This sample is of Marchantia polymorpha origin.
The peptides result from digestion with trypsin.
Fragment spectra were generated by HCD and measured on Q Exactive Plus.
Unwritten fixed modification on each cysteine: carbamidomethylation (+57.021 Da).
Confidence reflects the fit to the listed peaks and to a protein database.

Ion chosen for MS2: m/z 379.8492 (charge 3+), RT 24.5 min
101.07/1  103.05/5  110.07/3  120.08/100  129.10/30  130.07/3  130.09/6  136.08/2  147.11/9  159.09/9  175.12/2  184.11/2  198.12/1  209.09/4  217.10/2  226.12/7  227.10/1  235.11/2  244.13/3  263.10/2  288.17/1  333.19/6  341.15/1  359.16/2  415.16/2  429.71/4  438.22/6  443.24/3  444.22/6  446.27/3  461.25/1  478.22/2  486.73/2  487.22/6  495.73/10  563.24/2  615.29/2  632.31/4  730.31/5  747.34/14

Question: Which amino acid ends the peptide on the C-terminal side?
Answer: Lysine, symbol K.

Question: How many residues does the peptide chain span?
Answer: Residues: 9.

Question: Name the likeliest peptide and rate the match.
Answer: FDKDGNQWK [near certain]

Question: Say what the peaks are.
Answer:
- 147.11: y1
- 333.19: y2
- 461.25: y3
- 632.31: y5
- 747.34: y6
- 438.22: y7 2+
- 495.73: y8 2+
- 263.10: b2
- 563.24: b5
- 129.10: y1-H2O
- 130.09: y1-NH3
- 444.22: y3-NH3
- 615.29: y5-NH3
- 730.31: y6-NH3
- 429.71: y7-NH3 2+
- 486.73: y8-H2O 2+
- 487.22: y8-NH3 2+
- 235.11: a2
- 244.13: DK internal
- 359.16: DKD internal
- 415.16: DGNQ internal
- 101.07: Q immonium
- 120.08: F immonium
- 159.09: W immonium

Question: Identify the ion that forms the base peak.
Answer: The peak at m/z 120.08 is assigned to F immonium, which represents the immonium ion of phenylalanine.

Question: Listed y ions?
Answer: y1, y2, y3, y5, y6, y7 and y8.